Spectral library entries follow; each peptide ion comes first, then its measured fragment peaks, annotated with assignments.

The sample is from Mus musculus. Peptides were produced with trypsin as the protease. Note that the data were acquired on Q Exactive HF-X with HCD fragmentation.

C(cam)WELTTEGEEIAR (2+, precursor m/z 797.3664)
[1334.745, 6]
[1247.613, 54] y11
[1229.601, 9] y11-H2O
[1172.637, 10]
[1163.626, 6]
[1118.570, 55] y10
[1067.470, 8]
[1066.460, 6]
[1005.485, 88] y9
[1002.525, 19]
[995.542, 8]
[921.505, 7]
[920.508, 6]
[919.490, 5]
[908.441, 5]
[904.438, 55] y8
[889.437, 23]
[820.422, 5]
[819.431, 6]
[803.391, 24] y7
[802.407, 5]
[789.393, 5]
[788.867, 9]
[788.358, 8] prec-H2O²⁺
[779.343, 5]
[674.348, 40] y6
[657.336, 9]
[635.332, 5]
[617.328, 5] y5
[589.244, 13] b4
[565.286, 6]
[563.287, 11]
[561.255, 6]
[488.283, 8] y4
[476.160, 89] b3
[459.134, 6]
[448.168, 5] a3
[441.247, 6]
[431.217, 6]
[359.238, 7] y3
[356.229, 7]
[347.118, 65] b2
[330.090, 8]
[329.107, 6] b2-H2O
[319.123, 100] a2
[316.129, 5] int(WE)
[260.196, 6]
[260.107, 5]
[256.108, 9]
[246.156, 6] y2
[244.166, 5]
[226.119, 5]
[188.049, 10]
[175.119, 13] y1
[147.113, 12]
[136.076, 8]
[133.043, 16] a1
[130.065, 9]
[129.102, 31]
[127.095, 5]
[120.081, 8]
[110.072, 7]
[104.053, 11]
[101.071, 5]
Assignment confidence: confident

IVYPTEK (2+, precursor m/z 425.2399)
[753.464, 2]
[736.388, 24] y6
[687.406, 7]
[669.396, 2]
[637.319, 90] y5
[619.309, 15] y5-H2O
[604.339, 2]
[575.286, 2]
[558.362, 14]
[509.225, 4]
[491.214, 7] int(YPTE)
[474.256, 59] y4
[473.203, 3]
[463.220, 1]
[459.292, 6]
[456.246, 11] y4-H2O
[415.709, 3]
[392.181, 1]
[387.188, 4]
[377.201, 11] y3
[362.171, 4] int(YPT)
[359.193, 5] y3-H2O
[346.208, 6]
[346.161, 2]
[344.160, 3] int(YPT-H2O)
[328.151, 5] int(PTE)
[319.164, 3] y5²⁺
[310.138, 4] int(PTE-H2O)
[303.932, 2]
[293.113, 10]
[276.155, 10] y2
[275.172, 2]
[272.172, 3]
[265.118, 14]
[263.140, 2] int(VY)
[261.123, 5] int(YP)
[258.145, 8] y2-H2O
[240.135, 3]
[237.632, 2] y4²⁺
[235.144, 3] int(VY-CO)
[233.129, 6] int(YP-CO)
[231.098, 1] int(TE)
[217.376, 3]
[217.137, 1]
[213.160, 36] b2
[202.087, 2]
[199.108, 3] int(PT)
[185.165, 100] a2
[181.098, 2] int(PT-H2O)
[175.119, 5]
[173.129, 1]
[147.113, 8] y1
[147.044, 2]
[145.097, 2]
[143.118, 2]
[136.076, 48] immonium Y
[130.086, 4] y1-NH3
[129.102, 9] y1-H2O
[120.081, 2]
[119.050, 1]
[110.072, 4]
[104.053, 2]
[102.055, 2] immonium E
[101.071, 3]
Assignment confidence: confident

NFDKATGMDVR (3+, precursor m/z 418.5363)
[911.469, 7]
[894.442, 5]
[783.408, 14]
[782.403, 7]
[749.362, 10] y7
[724.361, 13]
[706.356, 9]
[678.325, 9] y6
[654.368, 7]
[653.365, 5]
[611.279, 100]
[577.276, 13] y5
[575.312, 23]
[569.798, 10]
[561.286, 11]
[554.256, 4]
[552.778, 8]
[520.254, 7] y4
[517.771, 6]
[517.261, 4]
[514.920, 8]
[512.780, 9]
[497.286, 12]
[496.744, 4] y9²⁺
[495.261, 5]
[490.295, 4]
[447.228, 9]
[436.241, 6]
[435.233, 4]
[392.224, 12]
[389.214, 25] y3
[362.241, 5]
[290.146, 5]
[288.205, 4]
[274.187, 46] y2
[247.111, 7]
[242.150, 5]
[235.093, 9]
[234.123, 9] a2
[228.135, 29]
[227.175, 10]
[226.119, 6]
[216.135, 4]
[211.108, 9]
[201.124, 5]
[200.139, 19]
[199.181, 54]
[191.118, 5]
[187.090, 9]
[183.113, 16]
[175.119, 24] y1
[173.129, 9]
[155.118, 5]
[147.113, 13]
[136.076, 18]
[131.118, 7]
[130.087, 9]
[130.065, 4]
[129.102, 43]
[120.081, 61] immonium F
[110.072, 11]
[104.053, 24] immonium M
[102.055, 9]
[101.071, 7]
Assignment confidence: confident